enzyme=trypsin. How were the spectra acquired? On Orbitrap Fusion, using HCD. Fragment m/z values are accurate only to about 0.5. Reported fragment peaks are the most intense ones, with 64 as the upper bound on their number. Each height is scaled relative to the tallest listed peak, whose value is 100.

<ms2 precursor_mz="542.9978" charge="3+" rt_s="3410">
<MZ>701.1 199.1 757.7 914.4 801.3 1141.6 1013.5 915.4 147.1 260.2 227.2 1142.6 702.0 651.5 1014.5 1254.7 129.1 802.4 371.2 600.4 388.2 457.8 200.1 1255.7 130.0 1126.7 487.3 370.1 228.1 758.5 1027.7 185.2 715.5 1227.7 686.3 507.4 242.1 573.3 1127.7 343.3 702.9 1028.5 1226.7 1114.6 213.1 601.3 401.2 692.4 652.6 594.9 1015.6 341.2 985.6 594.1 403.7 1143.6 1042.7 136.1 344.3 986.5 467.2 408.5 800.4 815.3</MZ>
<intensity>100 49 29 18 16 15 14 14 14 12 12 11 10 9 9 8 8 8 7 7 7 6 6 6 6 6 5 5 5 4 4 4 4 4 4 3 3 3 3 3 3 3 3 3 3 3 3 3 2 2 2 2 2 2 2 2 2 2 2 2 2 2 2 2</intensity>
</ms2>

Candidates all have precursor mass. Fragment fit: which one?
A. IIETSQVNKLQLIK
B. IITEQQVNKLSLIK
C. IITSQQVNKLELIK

Selected: B, IITEQQVNKLSLIK. Matched b and y ions: 9 for A, 12 for B and 6 for C.

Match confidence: 99%
Labelled peaks: y1 (147.1), y2 (260.2), y5 (573.3), y8 (914.4), y8^2+ (457.8), y9 (1042.7), y12^2+ (701.1), y13^2+ (757.7), b2 (227.2), b11 (1254.7), y1-H2O (129.1), y2-H2O (242.1), a2 (199.1), b11 iso1 (1255.7)